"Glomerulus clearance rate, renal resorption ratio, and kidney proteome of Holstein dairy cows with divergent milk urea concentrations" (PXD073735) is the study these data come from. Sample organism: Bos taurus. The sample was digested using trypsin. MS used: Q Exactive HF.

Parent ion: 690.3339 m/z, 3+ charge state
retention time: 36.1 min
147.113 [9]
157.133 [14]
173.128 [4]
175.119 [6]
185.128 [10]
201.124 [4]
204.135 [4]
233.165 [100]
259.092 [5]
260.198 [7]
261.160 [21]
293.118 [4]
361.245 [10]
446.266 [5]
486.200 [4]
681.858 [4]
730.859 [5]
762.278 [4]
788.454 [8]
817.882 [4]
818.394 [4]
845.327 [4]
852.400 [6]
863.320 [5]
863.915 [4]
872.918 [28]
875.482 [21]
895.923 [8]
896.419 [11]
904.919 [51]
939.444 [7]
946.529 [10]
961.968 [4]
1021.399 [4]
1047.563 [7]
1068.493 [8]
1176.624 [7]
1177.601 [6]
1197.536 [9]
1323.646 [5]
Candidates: {"FISSSSHM(+15.99)ETASGEQLTLK": "high, 99%"}
PTMs: oxidation on M8
Elemental formula: C87H141N23O33S
Calculated monoisotopic mass: 2067.9783 Da
Matched intensity: 74%
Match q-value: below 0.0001
Protein match: FAD-dependent oxidoreductase domain-containing protein 1 (FOXRED1, Q5EA45)
Residues: 246-264
Precursor neutral mass: 2067.980 Da
Peak identities:
m/z 233.165: a2
m/z 904.919: y17 2+
m/z 872.918: y17-CH4SO 2+
m/z 261.160: b2
m/z 875.482: y8
m/z 896.419: y17-NH3 2+
m/z 361.245: y3
m/z 946.529: y9
m/z 147.113: y1
m/z 895.923: y17-H2O 2+
m/z 788.454: y7
m/z 1047.563: y10
m/z 1176.624: y11
m/z 260.198: y2
m/z 852.400: y16-H2O 2+
m/z 1323.646: y12
m/z 730.859: y13 2+
m/z 201.124: int. IS
m/z 817.882: y15 2+
m/z 173.128: int. IS-CO